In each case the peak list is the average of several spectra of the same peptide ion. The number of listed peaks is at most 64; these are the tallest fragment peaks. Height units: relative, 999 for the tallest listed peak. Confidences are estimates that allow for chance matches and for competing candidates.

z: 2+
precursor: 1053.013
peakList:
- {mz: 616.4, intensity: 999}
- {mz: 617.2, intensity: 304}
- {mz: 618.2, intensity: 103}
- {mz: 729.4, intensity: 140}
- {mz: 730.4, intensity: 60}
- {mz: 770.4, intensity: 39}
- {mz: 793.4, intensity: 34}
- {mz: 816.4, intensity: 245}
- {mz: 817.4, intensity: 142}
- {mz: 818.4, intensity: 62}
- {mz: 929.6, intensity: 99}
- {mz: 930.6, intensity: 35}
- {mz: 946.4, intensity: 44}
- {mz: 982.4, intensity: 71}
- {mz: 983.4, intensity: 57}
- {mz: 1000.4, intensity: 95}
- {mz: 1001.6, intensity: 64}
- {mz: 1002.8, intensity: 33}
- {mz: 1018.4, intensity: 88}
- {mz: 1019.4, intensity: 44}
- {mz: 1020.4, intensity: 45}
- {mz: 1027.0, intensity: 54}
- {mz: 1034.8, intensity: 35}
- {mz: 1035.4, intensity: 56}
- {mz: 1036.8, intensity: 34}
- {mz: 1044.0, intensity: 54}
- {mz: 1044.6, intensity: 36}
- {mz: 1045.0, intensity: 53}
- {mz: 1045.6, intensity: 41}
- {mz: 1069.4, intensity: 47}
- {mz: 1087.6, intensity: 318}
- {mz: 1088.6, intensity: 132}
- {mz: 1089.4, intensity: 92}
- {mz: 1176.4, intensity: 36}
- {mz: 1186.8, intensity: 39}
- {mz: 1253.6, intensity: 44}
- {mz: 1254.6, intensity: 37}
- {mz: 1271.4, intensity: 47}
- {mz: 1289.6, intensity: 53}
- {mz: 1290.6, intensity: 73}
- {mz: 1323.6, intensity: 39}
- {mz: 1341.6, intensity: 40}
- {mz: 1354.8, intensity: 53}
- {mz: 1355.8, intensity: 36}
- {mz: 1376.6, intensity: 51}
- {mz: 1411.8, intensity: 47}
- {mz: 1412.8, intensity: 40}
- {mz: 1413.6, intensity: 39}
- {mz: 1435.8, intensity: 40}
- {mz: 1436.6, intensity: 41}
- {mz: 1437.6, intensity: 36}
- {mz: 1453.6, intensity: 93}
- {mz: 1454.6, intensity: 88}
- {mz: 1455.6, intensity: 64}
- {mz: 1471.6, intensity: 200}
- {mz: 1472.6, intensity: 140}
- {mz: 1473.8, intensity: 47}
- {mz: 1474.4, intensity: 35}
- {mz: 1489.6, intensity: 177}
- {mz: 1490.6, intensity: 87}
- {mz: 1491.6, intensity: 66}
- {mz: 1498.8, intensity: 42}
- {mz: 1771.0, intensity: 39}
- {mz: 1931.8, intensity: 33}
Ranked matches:
1. SEESSSSGPAVSALSIPAIC[Carbamidomethyl]R (confidence 99%)
Modified residues: carbamidomethylation on C20 | Molecular formula: C86H145N25O34S | Bond coverage: 11 of 20
Ion assignments:
* 616.4 = y5
* 729.4 = y6
* 730.4 = y6 isotope
* 793.4 = y16++
* 816.4 = y7
* 817.4 = y7 isotope
* 929.6 = y8
* 930.6 = y8 isotope
* 1000.4 = y9 or b11-H2O
* 1018.4 = b11
* 1019.4 = b11 isotope
* 1044.0 = prec-H2O++
* 1087.6 = y10
* 1088.6 = y10 isotope
* 1176.4 = b13
* 1186.8 = y11
* 1289.6 = b14
* 1354.8 = y13
* 1355.8 = y13 isotope
* 1376.6 = b15
* 1411.8 = y14
* 1412.8 = y14 isotope
* 1471.6 = b16-H2O
* 1472.6 = b16-H2O isotope
* 1489.6 = b16
* 1490.6 = b16 isotope
* 1498.8 = y15
* 1771.0 = b19

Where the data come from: Source organism: Danio rerio. The experiment used CID for fragmentation. Fragments were measured at unit resolution, so match them within 0.5 m/z.